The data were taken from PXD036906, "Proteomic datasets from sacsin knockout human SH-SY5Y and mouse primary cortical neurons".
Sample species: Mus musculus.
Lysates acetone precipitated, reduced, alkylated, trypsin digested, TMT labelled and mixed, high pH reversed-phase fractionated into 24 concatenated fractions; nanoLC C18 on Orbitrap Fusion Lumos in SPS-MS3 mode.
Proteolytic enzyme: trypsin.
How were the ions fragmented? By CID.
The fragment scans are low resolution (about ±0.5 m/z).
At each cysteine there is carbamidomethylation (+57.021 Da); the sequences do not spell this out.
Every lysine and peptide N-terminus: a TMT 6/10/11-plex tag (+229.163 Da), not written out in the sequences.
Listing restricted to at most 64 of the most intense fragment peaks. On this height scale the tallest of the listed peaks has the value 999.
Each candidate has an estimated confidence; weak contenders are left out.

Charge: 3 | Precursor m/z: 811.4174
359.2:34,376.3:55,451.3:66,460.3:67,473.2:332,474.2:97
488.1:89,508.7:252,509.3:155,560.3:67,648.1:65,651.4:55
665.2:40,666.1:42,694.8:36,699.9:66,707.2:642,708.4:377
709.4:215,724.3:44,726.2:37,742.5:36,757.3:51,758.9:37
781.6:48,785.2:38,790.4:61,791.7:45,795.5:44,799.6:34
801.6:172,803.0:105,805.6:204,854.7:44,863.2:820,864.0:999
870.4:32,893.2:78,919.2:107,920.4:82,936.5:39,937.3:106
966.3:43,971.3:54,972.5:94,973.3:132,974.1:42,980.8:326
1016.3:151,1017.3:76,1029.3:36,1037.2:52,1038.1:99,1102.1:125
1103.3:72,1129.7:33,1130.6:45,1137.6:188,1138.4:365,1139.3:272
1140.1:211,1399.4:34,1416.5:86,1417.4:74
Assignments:
y2+ +PK: 473.2
y3+ +S: 560.3
y4+ +F: 707.2
y6+ +PD: 919.2
y7+ +P: 1016.3
y7++: 508.7
y15++: 973.3
b2+ +EE: 488.1
b3+ +C: 648.1
b9++: 665.2
b10+ +S: 1416.5
b13++ +PPD: 863.2
b14++ +F: 937.3
b15++ +S: 980.8
b15-H2O++: 971.3
y2+ isotope: 474.2
y4+ isotope: 708.4
y7+ isotope: 1017.3
b10+ isotope: 1417.4
Peptide call: EECPRPMSISPPDFSPK 99%
Theoretical neutral mass: 2431.2281 Da
Intensity explained: 45%
Backbone bonds with an ion: 8 of 16
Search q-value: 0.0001
Protein: Microtubule-associated protein 1B (Map1b, P14873)
Protein's organism: Mus musculus
Order not fixed by the main ion series: E1-E2, P4-I9, P12-D13, P16-K17